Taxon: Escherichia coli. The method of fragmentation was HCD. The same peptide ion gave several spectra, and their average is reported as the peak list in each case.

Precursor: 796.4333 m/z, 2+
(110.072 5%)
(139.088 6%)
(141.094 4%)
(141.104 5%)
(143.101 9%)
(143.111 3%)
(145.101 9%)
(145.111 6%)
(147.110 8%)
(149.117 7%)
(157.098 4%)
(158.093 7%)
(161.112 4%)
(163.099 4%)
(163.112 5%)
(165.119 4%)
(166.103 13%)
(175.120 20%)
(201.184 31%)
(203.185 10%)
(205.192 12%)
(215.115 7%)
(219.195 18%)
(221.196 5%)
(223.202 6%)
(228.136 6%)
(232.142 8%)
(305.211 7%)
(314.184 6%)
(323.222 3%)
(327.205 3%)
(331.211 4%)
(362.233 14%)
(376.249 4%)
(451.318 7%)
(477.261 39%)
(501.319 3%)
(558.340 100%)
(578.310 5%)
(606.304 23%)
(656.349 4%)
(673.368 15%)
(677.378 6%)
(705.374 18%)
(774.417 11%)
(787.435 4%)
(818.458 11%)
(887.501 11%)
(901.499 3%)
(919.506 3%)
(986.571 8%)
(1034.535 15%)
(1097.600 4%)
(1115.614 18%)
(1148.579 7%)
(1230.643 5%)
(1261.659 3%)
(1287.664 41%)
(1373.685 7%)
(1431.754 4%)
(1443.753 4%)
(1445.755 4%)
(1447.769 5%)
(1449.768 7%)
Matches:
1. (itraq8)-GDEVLTN(deam)GGLVGR (confidence 99%)
PTMs: an iTRAQ 8-plex tag on the N-terminus and deamidation on N7; Cleavages seen: 12 of 12; From protein: Sec translocon accessory complex subunit YajC (yajC, P0ADZ7); Taxon: Escherichia coli; Order taken from the database: none
Assigned peaks:
(110.072 5%) "n/a"
(139.088 6%) "n/a"
(141.094 4%) "n/a"
(141.104 5%) "n/a"
(143.101 9%) "n/a"
(143.111 3%) "n/a"
(145.101 9%) "n/a"
(145.111 6%) "n/a"
(147.110 8%) "n/a"
(149.117 7%) "n/a"
(157.098 4%) "VG internal"
(158.093 7%) "y1-NH3"
(161.112 4%) "n/a"
(163.099 4%) "n/a"
(163.112 5%) "n/a"
(165.119 4%) "n/a"
(166.103 13%) "n/a"
(175.120 20%) "y1"
(201.184 31%) "n/a"
(203.185 10%) "n/a"
(205.192 12%) "n/a"
(215.115 7%) "y2-NH3"
(219.195 18%) "n/a"
(221.196 5%) "n/a"
(223.202 6%) "n/a"
(228.136 6%) "GGL internal"
(232.142 8%) "y2"
(305.211 7%) "whole tag"
(314.184 6%) "y3-NH3"
(323.222 3%) "n/a"
(327.205 3%) "GGLV internal"
(331.211 4%) "y3"
(362.233 14%) "b1"
(376.249 4%) "n/a"
(451.318 7%) "n/a"
(477.261 39%) "b2"
(501.319 3%) "y5"
(558.340 100%) "y6"
(578.310 5%) "a3"
(606.304 23%) "b3"
(656.349 4%) "y7-NH3"
(673.368 15%) "y7"
(677.378 6%) "a4"
(705.374 18%) "b4"
(774.417 11%) "y8"
(787.435 4%) "parent-H2O 2+"
(818.458 11%) "b5"
(887.501 11%) "y9"
(901.499 3%) "b6-H2O"
(919.506 3%) "b6"
(986.571 8%) "y10"
(1034.535 15%) "b7"
(1097.600 4%) "y11-H2O"
(1115.614 18%) "y11"
(1148.579 7%) "b9"
(1230.643 5%) "y12"
(1261.659 3%) "b10"
(1287.664 41%) "n/a"
(1373.685 7%) "n/a"
(1431.754 4%) "n/a"
(1443.753 4%) "n/a"
(1445.755 4%) "n/a"
(1447.769 5%) "n/a"
(1449.768 7%) "n/a"